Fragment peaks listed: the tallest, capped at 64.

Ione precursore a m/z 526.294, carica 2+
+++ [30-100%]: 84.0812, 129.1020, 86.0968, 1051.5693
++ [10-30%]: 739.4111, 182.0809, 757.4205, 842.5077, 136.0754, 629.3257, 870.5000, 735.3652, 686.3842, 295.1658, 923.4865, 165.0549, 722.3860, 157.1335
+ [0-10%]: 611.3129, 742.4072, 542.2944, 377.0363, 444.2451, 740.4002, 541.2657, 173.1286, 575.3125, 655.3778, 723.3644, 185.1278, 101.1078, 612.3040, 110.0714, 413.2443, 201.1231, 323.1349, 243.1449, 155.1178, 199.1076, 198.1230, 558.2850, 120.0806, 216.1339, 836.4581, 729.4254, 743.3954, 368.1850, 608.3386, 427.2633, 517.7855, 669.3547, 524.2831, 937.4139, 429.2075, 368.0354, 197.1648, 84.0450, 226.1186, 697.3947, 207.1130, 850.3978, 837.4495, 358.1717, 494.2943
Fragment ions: 182.0809 (y1 +Y), 295.1658 (y2 +L), 494.2943 (y4 +KA), 608.3386 (y5 +N), 723.3644 (y6 +D), 836.4581 (y7 +I), 923.4865 (y8 +S), 216.1339 (b2 +KS), 444.2451 (b4 +ID), 558.2850 (b5 +N), 686.3842 (b6 +K), 757.4205 (b7 +A), 870.5000 (b8 +L), 198.1230 (b2-H2O), 199.1076 (b2-NH3), 541.2657 (b5-NH3), 669.3547 (b6-NH3), 739.4111 (b7-H2O), 740.4002 (b7-NH3), 101.1078 (a1), 729.4254 (a7), 842.5077 (a8), 517.7855 (precursor-NH3^2), 358.1717 (int(DNK)), 427.2633 (int(NKAL)), 429.2075 (int(DNKA)), 84.0812 (imm(K-NH3)), 86.0968 (imm(L/I)), 136.0754 (imm(Y))
Putative IDs:
1) KSIDNKALY - 99%
Modified residues: none
Elemental formula: C47H78N12O15
Calculated monoisotopic mass: 1050.5710 Da
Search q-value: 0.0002

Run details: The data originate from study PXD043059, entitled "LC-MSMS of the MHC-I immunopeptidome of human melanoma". The material is from Homo sapiens. Recorded for this sample: extract: MHC class I immunoprecipitated peptides. There was no protease digestion in this experiment. Tandem mass spectra were obtained on orbitrap.